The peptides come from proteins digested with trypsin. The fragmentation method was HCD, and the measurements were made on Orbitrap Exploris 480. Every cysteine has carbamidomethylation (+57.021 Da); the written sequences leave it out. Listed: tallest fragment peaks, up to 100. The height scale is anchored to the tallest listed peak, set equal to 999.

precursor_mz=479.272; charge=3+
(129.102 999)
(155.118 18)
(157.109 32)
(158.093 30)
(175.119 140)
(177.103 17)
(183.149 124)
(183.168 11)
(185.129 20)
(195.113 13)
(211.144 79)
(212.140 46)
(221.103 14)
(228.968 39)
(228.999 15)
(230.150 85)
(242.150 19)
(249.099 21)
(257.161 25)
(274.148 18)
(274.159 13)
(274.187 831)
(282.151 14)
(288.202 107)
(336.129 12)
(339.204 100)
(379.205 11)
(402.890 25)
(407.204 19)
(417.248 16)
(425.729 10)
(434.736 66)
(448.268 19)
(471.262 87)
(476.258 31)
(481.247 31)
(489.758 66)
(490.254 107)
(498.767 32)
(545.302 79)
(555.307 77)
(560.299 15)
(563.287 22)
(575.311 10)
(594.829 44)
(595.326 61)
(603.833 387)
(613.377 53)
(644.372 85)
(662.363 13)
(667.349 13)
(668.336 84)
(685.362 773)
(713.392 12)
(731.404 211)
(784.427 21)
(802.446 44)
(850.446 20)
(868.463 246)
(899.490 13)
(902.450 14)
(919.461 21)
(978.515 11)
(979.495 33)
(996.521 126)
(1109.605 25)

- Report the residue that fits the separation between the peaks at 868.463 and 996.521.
  For a gap of 128.058, the match is glutamine (Q), with residue mass 128.059.

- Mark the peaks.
  m/z 175.119: y(1) +R
m/z 288.202: y(2) +L
m/z 417.248: y(3) +E
m/z 545.302: y(4) +Q
m/z 644.372: y(5) +V
m/z 731.404: y(6) +S
m/z 868.463: y(7) +H
m/z 434.736: y(7)²⁺
m/z 996.521: y(8) +Q
m/z 498.767: y(8)²⁺
m/z 1109.605: y(9) +L
m/z 555.307: y(9)²⁺
m/z 603.833: y(10)²⁺ +P
m/z 402.890: y(10)³⁺
m/z 230.150: b(2) +TK
m/z 157.109: y(1)-H2O
m/z 158.093: y(1)-NH3
m/z 713.392: y(6)-H2O
m/z 850.446: y(7)-H2O
m/z 425.729: y(7)-H2O²⁺
m/z 978.515: y(8)-H2O
m/z 979.495: y(8)-NH3
m/z 489.758: y(8)-H2O²⁺
m/z 490.254: y(8)-NH3²⁺
m/z 594.829: y(10)-H2O²⁺
m/z 595.326: y(10)-NH3²⁺
m/z 212.140: b(2)-H2O
m/z 339.204: int PLQ
m/z 379.205: int LQH
m/z 476.258: int PLQH
m/z 662.363: int PLQHSV

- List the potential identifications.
  TKPLQHSVQELR (almost certain, 99%)